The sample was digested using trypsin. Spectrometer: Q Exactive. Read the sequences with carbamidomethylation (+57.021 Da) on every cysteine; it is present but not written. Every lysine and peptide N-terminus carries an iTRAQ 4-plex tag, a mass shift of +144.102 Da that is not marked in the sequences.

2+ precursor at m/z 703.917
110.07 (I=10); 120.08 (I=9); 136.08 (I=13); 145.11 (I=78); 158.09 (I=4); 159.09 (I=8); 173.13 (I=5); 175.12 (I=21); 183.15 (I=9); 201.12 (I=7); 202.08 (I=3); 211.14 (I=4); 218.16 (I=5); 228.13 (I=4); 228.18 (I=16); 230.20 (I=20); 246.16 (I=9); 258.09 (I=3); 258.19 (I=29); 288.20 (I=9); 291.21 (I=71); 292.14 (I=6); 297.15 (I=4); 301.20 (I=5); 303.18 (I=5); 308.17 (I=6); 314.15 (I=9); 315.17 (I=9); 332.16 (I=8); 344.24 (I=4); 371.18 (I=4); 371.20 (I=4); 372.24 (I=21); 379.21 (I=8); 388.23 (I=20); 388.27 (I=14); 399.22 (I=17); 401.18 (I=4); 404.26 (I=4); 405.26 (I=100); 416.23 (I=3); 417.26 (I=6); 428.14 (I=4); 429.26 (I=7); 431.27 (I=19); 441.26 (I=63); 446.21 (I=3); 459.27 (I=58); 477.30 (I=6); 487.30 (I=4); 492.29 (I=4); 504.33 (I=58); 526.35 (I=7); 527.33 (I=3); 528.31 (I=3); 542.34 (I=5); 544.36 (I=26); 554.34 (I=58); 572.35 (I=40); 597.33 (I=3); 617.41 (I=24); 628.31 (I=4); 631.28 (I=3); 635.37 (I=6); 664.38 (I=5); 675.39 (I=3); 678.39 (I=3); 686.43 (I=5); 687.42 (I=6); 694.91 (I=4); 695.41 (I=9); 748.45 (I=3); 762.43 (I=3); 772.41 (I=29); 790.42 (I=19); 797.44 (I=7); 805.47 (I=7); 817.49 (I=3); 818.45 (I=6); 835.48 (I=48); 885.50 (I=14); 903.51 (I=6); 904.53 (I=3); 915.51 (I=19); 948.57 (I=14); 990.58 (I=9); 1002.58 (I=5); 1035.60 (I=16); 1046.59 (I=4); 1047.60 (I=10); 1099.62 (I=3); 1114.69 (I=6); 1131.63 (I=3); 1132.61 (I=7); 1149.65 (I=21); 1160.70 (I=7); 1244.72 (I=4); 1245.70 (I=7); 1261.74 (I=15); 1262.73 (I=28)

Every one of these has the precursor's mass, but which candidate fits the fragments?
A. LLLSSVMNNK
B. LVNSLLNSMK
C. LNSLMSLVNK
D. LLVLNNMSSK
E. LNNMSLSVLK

Option C, LNSLMSLVNK.

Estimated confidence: 0.99
Assigned peaks:
- 405.26: y2
- 145.11: intact tag
- 291.21: y1
- 441.26: b3-H2O
- 554.34: b4-H2O
- 504.33: y3
- 459.27: b3
- 835.48: y6
- 572.35: b4
- 772.41: b6-H2O
- 258.19: b1
- 544.36: a4
- 617.41: y4
- 1149.65: y9
- 372.24: b2
- 230.20: a1
- 388.23: y2-NH3
- 790.42: b6
- 431.27: a3
- 1035.60: y8
- 885.50: b7-H2O
- 948.57: y7
- 695.41: prec-NH3²⁺
- 314.15: int(SLM-H2O)
- 315.17: int(NSL)
- 332.16: int(SLM)
- 201.12: int(SL)
- 1132.61: y9-NH3
- 903.51: b7
- 687.42: y5-NH3
- 818.45: y6-NH3
- 173.13: int(SL-CO)
- 686.43: y5-H2O
- 1002.58: b8
- 297.15: int(NSL-H2O)
- 344.24: a2
- 694.91: prec-H2O²⁺
- 487.30: y3-NH3
- 202.08: int(NS)
- 762.43: a6
- 1131.63: y9-H2O
- 446.21: int(NSLM)